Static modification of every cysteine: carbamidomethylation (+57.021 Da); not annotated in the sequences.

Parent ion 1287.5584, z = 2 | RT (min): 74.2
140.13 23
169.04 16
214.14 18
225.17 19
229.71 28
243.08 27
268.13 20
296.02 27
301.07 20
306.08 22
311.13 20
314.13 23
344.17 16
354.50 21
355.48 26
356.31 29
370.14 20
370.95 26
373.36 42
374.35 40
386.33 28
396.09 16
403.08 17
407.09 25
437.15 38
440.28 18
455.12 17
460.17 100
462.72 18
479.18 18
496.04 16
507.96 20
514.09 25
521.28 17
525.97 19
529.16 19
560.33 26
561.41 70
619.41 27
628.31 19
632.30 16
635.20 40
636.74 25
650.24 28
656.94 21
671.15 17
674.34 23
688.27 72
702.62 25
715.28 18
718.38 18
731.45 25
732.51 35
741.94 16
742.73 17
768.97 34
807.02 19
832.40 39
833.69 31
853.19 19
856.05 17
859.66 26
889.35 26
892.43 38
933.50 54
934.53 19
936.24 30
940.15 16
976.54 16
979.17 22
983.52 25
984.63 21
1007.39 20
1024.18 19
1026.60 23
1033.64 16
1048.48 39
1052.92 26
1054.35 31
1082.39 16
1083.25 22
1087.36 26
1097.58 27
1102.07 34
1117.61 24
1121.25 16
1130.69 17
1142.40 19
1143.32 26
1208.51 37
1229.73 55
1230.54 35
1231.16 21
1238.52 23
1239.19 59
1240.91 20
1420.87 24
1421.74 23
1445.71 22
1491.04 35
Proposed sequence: KNESNDAEVS[+79.9663]ENEDTTGLTSPTR (0.95)
Molecular formula: C98H161N30O49P | Monoisotopic mass: 2573.0766 Da | Error: +9.9 ppm | Intensity explained: 24% | Protein match: Ubiquitin carboxyl-terminal hydrolase 2 (UBP2, Q01476) | Residues: 898-920 | Protein's organism: Saccharomyces cerevisiae
Marked peaks: 460.17: y4; 688.27: b6; 561.41: y5; 933.50: y9; 373.36: y3; 1048.48: y10; 832.40: y8; 1102.07: y20(2+); 650.24: b12-H3PO4(2+); 243.08: b2; 731.45: y7; 674.34: y6; 1238.52: precursor-H3PO4(2+); 225.17: b2-H2O; 934.53: y9 isotope; 671.15: b6-NH3; 344.17: a3

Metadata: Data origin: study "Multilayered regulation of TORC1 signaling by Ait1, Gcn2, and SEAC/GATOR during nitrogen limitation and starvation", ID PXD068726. Taxonomy: Saccharomyces cerevisiae. The study examines how the TORC1 regulators Ait1, Gcn2 and SEAC/GATOR tune TORC1 signalling in budding yeast as cells shift from glutamine to proline medium and then to complete nitrogen starvation. Phosphoproteomics, with total protein measured from the enrichment flow-through, is compared across mutant strains and nitrogen conditions. Proteins were digested with trypsin. Source instrument: Orbitrap Fusion Lumos. The fragment scans are low resolution (about ±0.5 m/z).